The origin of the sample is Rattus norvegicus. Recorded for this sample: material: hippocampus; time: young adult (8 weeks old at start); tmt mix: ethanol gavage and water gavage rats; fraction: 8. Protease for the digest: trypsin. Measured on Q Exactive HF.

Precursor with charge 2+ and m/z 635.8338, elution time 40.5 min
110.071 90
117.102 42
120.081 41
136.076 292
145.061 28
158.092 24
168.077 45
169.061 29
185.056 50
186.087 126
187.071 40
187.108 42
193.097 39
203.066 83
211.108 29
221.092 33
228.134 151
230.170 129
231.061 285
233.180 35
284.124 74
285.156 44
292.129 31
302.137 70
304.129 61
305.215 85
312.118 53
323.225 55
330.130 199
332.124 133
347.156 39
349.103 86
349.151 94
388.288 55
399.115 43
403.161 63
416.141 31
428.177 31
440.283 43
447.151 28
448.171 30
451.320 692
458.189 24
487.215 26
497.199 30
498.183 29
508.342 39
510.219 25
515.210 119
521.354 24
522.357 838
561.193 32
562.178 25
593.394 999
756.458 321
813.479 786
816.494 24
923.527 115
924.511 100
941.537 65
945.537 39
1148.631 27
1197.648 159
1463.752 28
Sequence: DDVQGYAAK(tmtpro) (very high, 99%)
Elemental formula: C49[13C]7H88N12[15N]2O19
Theoretical neutral mass: 1269.6526 Da
Error: +0.4 ppm
Explained intensity: 75%
Bond coverage: 7 of 8
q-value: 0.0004
Residues whose order the peaks leave open: none
Fragment assignments: y1 451.32; y2 522.36; y3 593.39; y4 756.46; y5 813.48; y6 941.54; b2 231.06; b3 330.13; b4 458.19; b5 515.21; y6-NH3 924.51; b3-H2O 312.12; b5-H2O 497.20; b5-NH3 498.18; a2 203.07; a3 302.14; a5 487.22; int. QG-CO 158.09; int. QG 186.09; int. GY-CO 193.10; int. GY 221.09; int. VQ 228.13; int. VQG 285.16; int. GYA 292.13; int. QGY 349.15; Y immonium 136.08; tag ion 305.22